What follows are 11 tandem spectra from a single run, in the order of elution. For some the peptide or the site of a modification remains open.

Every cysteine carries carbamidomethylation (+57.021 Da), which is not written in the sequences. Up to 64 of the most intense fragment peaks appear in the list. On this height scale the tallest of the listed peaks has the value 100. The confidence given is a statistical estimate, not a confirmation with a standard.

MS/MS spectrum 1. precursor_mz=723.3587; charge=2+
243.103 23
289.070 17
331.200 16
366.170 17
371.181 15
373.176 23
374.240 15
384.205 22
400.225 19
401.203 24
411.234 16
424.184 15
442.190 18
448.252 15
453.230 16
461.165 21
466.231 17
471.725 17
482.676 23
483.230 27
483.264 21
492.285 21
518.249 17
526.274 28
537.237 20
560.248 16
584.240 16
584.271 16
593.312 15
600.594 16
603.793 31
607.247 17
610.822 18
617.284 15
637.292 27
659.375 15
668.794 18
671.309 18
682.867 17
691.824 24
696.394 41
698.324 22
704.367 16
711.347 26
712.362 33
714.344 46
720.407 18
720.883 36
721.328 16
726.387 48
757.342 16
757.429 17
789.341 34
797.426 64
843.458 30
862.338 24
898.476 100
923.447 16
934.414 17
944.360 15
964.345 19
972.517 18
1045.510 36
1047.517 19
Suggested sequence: IGTEM[Oxidation]TATVDHVR
Conf.: highly likely
Molecular formula: C59H100N18O22S
Precursor mass error: +3.3 ppm
Residues the ladder does not order: I1-E4, T8-V9, D10-R13
Fragment annotation:
401.203 b4
526.274 y4
726.387 y6
797.426 y7
898.476 y8
1045.510 y9

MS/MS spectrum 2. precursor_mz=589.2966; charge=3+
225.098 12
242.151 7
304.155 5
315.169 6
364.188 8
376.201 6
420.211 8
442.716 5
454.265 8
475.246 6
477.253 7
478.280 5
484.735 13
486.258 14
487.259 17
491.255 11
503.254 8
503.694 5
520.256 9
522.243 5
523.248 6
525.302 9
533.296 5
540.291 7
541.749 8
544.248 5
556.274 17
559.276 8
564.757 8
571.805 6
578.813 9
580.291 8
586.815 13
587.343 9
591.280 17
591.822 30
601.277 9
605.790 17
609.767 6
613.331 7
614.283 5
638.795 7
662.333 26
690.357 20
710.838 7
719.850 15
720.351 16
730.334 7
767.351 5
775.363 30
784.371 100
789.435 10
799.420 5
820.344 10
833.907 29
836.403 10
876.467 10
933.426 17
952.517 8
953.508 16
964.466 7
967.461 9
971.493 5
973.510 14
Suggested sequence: VVEDLKDESEQYRR
Conf.: almost certain
Molecular formula: C74H120N22O28
Precursor mass error: +2.1 ppm
Residues the ladder does not order: E8-R14
Fragment annotation:
477.253 y3-NH3
523.248 y12+++
541.749 y8++
556.274 y13+++
605.790 y9++
662.333 y10++
710.838 y11-H2O++
719.850 y11++
720.351 y11++ isotope
775.363 y12-H2O++
784.371 y12++
799.420 b7
833.907 y13++
967.461 y7
Likely interfering peptide: TTPSVVAMNQK, charge 2, m/z 588.31; its peaks: b5 486.258, y4 520.256, y6 690.357, y7 789.435, y8 876.467, y9 973.510

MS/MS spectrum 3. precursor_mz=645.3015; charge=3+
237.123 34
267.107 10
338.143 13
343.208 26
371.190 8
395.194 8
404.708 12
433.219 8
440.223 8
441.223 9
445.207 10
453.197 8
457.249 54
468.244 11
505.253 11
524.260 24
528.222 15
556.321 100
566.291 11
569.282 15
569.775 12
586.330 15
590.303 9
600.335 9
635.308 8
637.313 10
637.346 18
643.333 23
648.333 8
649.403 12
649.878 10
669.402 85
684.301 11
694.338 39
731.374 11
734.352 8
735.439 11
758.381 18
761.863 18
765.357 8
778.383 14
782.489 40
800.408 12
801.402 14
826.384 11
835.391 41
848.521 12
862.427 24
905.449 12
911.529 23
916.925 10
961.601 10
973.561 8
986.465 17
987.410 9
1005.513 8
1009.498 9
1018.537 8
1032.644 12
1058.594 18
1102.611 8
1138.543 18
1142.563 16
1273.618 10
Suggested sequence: TYFGGHEGVGEYIWYR
Conf.: almost certain
Molecular formula: C92H120N22O25
Precursor mass error: +1.6 ppm
Residues the ladder does not order: G4-E7, G8-V9, G10-E11, W14-R16
Fragment annotation:
237.123 a2
524.260 y3
637.346 y4
761.863 y13++
800.408 y5
826.384 y14-H2O++
835.391 y14++
916.925 y15++
986.465 y7
1142.563 y9

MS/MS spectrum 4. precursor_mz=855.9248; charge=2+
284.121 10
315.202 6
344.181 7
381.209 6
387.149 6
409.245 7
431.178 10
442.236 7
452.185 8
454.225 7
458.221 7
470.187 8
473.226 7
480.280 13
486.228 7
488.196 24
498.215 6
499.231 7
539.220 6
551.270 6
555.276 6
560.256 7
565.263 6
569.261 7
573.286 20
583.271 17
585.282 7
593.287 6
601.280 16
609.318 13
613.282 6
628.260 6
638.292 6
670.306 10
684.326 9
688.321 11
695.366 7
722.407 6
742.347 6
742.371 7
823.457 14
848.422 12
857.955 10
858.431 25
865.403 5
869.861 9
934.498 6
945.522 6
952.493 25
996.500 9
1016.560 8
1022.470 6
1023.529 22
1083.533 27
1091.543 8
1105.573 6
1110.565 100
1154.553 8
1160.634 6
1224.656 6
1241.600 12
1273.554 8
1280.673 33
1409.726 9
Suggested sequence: ATEEGISAETIEAYVK
Conf.: almost certain
Molecular formula: C74H119N17O29
Precursor mass error: -0.5 ppm
Residues the ladder does not order: A1-E3, Y14-K16
Fragment annotation:
284.121 b3-H2O
344.181 int. ETI
409.245 y3
431.178 b4
470.187 b5-H2O
473.226 int. ETIE
480.280 y4
488.196 b5
573.286 a6
583.271 b6-H2O
601.280 b6
609.318 y5
670.306 b7-H2O
688.321 b7
722.407 y6
823.457 y7
934.498 y8-H2O
952.493 y8
1023.529 y9
1110.565 y10
1280.673 y12
1409.726 y13

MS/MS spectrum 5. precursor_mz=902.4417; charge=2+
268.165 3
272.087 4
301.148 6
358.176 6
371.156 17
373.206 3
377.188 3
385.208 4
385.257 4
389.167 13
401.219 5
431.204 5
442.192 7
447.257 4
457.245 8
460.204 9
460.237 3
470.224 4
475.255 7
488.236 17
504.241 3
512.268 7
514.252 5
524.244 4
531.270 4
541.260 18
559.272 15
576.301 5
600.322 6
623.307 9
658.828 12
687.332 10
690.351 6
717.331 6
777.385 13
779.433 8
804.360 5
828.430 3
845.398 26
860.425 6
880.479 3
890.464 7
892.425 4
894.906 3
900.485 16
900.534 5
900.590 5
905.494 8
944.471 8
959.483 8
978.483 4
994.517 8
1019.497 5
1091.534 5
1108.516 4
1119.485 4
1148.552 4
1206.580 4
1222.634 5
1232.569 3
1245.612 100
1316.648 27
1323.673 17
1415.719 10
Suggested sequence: DSSVVAPGFVPSELDER
Conf.: highly likely
Molecular formula: C78H122N20O29
Precursor mass error: +0.1 ppm
Residues the ladder does not order: D1-V4, P11-R17
Fragment annotation:
268.165 int. VAP
272.087 b3-H2O
371.156 b4-H2O
373.206 int. SSVV
389.167 b4
401.219 int. PGFV
460.237 a5
470.224 b5-H2O
488.236 b5
541.260 b6-H2O
559.272 b6
623.307 y11++
658.828 y12++
845.398 y7
944.471 y8
959.483 b10
1091.534 y9
1148.552 y10
1245.612 y11
1316.648 y12
1415.719 y13

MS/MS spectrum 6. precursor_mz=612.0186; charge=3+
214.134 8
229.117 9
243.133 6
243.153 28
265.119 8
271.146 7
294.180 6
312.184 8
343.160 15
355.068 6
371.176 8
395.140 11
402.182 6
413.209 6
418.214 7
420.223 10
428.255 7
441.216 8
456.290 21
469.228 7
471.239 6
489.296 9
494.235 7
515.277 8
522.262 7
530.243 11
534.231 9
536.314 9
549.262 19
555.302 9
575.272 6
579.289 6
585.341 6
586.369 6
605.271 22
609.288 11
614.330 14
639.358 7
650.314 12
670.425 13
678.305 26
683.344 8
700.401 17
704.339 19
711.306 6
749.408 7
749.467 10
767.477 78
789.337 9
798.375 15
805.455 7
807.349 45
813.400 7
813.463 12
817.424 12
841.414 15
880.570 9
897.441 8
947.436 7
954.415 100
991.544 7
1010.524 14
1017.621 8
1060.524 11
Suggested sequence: IPLCYAVHLPTIPALR
Conf.: highly likely
Molecular formula: C86H140N22O20S
Precursor mass error: +0.3 ppm
Residues the ladder does not order: I1-V7, T11-I12, P13-R16
Fragment annotation:
456.290 y4
670.425 y6
749.467 y7-H2O
767.477 y7
817.424 b7
880.570 y8
1017.621 y9

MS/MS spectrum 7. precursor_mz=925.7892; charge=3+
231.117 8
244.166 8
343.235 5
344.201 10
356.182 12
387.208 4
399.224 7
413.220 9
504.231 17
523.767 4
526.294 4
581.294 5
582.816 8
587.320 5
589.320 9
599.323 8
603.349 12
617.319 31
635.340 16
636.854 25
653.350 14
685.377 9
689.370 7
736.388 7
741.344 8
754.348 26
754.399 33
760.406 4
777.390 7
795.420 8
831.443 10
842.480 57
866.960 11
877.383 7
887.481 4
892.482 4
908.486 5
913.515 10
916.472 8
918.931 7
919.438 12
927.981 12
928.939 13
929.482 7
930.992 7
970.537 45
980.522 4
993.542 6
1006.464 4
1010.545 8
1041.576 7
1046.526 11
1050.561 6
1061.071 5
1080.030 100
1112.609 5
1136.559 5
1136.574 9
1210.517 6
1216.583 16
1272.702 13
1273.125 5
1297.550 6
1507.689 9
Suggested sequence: VMLCIPQQTVETAHAEICGTIFEK
Conf.: about even
Fragment annotation:
231.117 b2
344.201 b3
387.208 int. LCI
504.231 b4
589.320 a5
617.319 b5
1080.030 y19++
1136.574 y20++
1216.583 y21++
1273.125 y22++

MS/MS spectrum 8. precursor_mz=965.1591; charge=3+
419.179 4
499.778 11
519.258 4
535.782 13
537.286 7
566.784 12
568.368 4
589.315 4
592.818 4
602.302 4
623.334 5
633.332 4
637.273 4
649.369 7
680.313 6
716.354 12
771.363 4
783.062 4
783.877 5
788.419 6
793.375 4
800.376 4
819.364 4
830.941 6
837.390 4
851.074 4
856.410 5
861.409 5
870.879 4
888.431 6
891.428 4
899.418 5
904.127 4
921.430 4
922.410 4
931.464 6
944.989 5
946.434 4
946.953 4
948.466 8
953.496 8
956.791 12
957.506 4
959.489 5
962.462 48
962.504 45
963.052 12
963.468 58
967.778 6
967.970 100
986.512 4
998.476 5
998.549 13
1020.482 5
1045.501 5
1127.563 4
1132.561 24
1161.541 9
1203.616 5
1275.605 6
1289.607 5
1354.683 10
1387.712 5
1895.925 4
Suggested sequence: AILENVIFVHQDESNWPLQDPSTLK
Conf.: about even
Fragment annotation:
499.778 y9++
592.818 y10++
623.334 b6-NH3
788.419 y7
948.466 b16++
959.489 precursor-NH3+++
998.549 y9
1127.563 y19++
1895.925 b16

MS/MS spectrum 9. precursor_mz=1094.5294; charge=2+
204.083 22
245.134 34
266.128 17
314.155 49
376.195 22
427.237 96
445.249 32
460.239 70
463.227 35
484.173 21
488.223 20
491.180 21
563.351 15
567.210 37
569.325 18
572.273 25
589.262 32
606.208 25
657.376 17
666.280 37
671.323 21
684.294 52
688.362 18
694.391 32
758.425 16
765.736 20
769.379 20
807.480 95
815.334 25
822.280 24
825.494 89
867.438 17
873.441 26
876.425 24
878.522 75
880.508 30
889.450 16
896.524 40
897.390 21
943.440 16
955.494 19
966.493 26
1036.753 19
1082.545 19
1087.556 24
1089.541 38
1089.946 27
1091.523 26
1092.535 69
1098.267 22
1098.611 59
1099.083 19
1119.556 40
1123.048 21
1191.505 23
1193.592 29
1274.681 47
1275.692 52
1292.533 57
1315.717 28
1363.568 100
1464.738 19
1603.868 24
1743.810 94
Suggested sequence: MLSIPGLIAPNEIQDEM[Oxidation]VDS
Conf.: about even
Fragment annotation:
245.134 b2
314.155 b3-H2O
427.237 b4-H2O
445.249 b4
491.180 int. DEM[Oxidation]V
694.391 b7-H2O
807.480 b8-H2O
822.280 y7-NH3
825.494 b8
878.522 b9-H2O
896.524 b9
1292.533 y11
1363.568 y12
1743.810 y16

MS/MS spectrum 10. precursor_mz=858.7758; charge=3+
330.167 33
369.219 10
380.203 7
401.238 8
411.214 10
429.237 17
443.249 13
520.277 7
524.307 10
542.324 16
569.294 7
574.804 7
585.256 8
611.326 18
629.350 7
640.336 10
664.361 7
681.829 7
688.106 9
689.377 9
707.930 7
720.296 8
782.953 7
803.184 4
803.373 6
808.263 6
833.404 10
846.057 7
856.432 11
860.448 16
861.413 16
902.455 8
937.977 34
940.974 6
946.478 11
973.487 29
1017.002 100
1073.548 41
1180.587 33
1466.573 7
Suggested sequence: TIDVLSAADSIIDALEVAEDETKR
Conf.: highly likely
Molecular formula: C109H184N28O43
Precursor mass error: -0.6 ppm
Residues the ladder does not order: T1-I2, D9-S10, I11-R24
Fragment annotation:
330.167 b3
401.238 a4
429.237 b4
524.307 b5-H2O
542.324 b5
629.350 b6
902.455 y16++
937.977 y17++
973.487 b10
1017.002 y19++
1073.548 y20++
1180.587 y22++

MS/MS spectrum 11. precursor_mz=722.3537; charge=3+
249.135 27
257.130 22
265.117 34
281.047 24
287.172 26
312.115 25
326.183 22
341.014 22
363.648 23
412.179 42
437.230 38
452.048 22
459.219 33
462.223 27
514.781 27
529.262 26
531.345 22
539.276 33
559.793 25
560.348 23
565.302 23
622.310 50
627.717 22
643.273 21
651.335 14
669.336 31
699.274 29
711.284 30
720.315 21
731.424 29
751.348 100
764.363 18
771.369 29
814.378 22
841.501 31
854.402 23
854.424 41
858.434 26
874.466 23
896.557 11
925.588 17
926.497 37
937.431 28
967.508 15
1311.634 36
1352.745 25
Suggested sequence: ESNVVDPIINFWEWFNR
Conf.: highly likely
Molecular formula: C102H141N25O28
Precursor mass error: +0.7 ppm
Residues the ladder does not order: E1-V5, D6-I8, N10-F11, W14-R17
Fragment annotation:
412.179 b4-H2O
529.262 b5
622.310 y4
751.348 y5
854.424 b8
937.431 y6
967.508 b9
1311.634 y9

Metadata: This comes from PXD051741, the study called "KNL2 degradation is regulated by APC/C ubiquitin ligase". Organism of origin: Arabidopsis thaliana. GS-tagged KNL2 was affinity-purified on IgG magnetic beads from PSB-D cell extracts, separated by SDS-PAGE, and the gel lanes were sliced and digested in-gel with trypsin. Peptides were run on a C18 nanoLC coupled to a maXis plus UHR-QTOF with DDA and CID. Experimental condition: extract: IgG bead affinity purification, in-gel tryptic digest. Proteins were subjected to digestion with trypsin. Instrument for these spectra: maXis.